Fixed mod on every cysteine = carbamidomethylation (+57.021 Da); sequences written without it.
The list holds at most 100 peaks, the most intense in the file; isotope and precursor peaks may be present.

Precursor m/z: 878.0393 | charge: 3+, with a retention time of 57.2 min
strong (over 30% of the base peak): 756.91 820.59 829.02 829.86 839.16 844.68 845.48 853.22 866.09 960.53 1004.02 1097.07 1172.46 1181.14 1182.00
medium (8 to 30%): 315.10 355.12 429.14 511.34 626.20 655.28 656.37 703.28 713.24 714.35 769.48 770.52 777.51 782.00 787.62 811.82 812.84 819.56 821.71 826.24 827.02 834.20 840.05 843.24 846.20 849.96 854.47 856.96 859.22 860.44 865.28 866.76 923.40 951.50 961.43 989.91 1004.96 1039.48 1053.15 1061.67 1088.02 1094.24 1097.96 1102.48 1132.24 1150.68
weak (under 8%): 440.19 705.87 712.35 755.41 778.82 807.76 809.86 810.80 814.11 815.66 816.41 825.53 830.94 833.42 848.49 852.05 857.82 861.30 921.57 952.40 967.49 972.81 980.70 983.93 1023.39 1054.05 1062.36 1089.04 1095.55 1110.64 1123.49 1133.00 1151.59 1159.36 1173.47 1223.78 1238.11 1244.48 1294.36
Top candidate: SALPAADSPGNLEDS[+79.9663]DQDGGPENPAK (confidence 98%)
Molecular formula: C104H163N30O48P; Theoretical neutral mass: 2631.0974 Da; Error: -0.5 ppm; Share of listed intensity explained: 31%; Bond coverage: 10 of 25; Protein match: Paraneoplastic antigen-like protein 8A (Pnma8a, Q80VM8); Protein positions: 320-345; Organism: Mus musculus; Residues the ladder does not order: S1-L3, P4-A5, P9-D14, S15-G19, P21-E22, P24-K26
Peak assignments: 315.10 y3+, 429.14 y4+, 440.19 b5+, 511.34 b6+, 626.20 b7+, 655.28 y6+, 712.35 y7+, 713.24 b8+, 714.35 b8+ M+1, 826.24 y15++ or b17-H3PO4++, 845.48 precursor-H3PO4+++, 923.40 b18-H2O++, 960.53 y18++, 1004.02 y19++, 1061.67 y20++, 1088.02 y21-H2O++, 1097.07 y21++, 1102.48 b22++, 1132.24 y22++ or y23-H3PO4++, 1181.14 y23++, 1294.36 y12+

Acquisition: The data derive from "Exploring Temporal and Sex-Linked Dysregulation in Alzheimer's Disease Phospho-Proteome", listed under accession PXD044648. Organism(s): Mus musculus. Sample conditions: material: hippocampus; time: 9 months of age; extract: TiO2-enriched phosphopeptides. The proteins had been digested by trypsin. Instrument: LTQ Orbitrap Elite (fragmentation by CID). Low-resolution MS/MS; allow 0.5 m/z on fragment masses.